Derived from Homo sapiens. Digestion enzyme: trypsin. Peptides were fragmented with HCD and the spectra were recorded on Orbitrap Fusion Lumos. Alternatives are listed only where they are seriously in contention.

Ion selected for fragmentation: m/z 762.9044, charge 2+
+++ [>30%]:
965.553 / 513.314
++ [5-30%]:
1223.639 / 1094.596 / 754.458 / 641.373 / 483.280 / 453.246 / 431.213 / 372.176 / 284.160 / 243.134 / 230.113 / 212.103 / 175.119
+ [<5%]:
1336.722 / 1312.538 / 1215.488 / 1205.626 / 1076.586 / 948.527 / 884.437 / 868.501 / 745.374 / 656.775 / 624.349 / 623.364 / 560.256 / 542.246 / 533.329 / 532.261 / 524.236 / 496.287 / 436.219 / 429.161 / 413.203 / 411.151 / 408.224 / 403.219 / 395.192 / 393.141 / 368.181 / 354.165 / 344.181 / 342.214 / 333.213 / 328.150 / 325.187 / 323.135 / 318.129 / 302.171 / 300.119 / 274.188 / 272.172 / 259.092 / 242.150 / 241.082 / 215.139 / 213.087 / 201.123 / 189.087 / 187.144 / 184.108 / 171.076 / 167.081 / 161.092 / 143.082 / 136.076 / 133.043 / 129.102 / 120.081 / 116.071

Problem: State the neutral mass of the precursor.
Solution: 1523.794 Da, calculated as (m/z − 1.00728) × 2.

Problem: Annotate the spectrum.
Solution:
* 161.092 = a2
* 171.076 = b2-H2O
* 175.119 = y1
* 184.108 = int. PN-CO
* 187.144 = int. TL-CO
* 189.087 = b2
* 212.103 = int. PN
* 215.139 = int. TL
* 241.082 = int. EE-H2O
* 242.150 = int. LQ
* 243.134 = int. LE
* 259.092 = int. EE
* 284.160 = b3-H2O
* 302.171 = b3
* 325.187 = int. PNL
* 344.181 = int. TLE
* 354.165 = int. LEE-H2O
* 372.176 = int. LEE
* 403.219 = a4
* 413.203 = b4-H2O
* 431.213 = b4
* 453.246 = int. PNLQ
* 483.280 = y8^2
* 496.287 = y4-NH3
* 513.314 = y4
* 532.261 = a5
* 542.246 = b5-H2O
* 560.256 = b5
* 624.349 = y5-NH3
* 641.373 = y5
* 754.458 = y6
* 868.501 = y7
* 884.437 = b8
* 948.527 = y8-NH3
* 965.553 = y8
* 1076.586 = y9-H2O
* 1094.596 = y9
* 1223.639 = y10
* 1336.722 = y11

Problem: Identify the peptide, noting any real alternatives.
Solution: STLEEPNLQPLQR (0.99)

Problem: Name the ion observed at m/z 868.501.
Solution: m/z 868.501 is y7: the last 7 residues (NLQPLQR), charge 1+.

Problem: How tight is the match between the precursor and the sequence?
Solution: m/z (calc) = 762.9045; error = -0.1 ppm.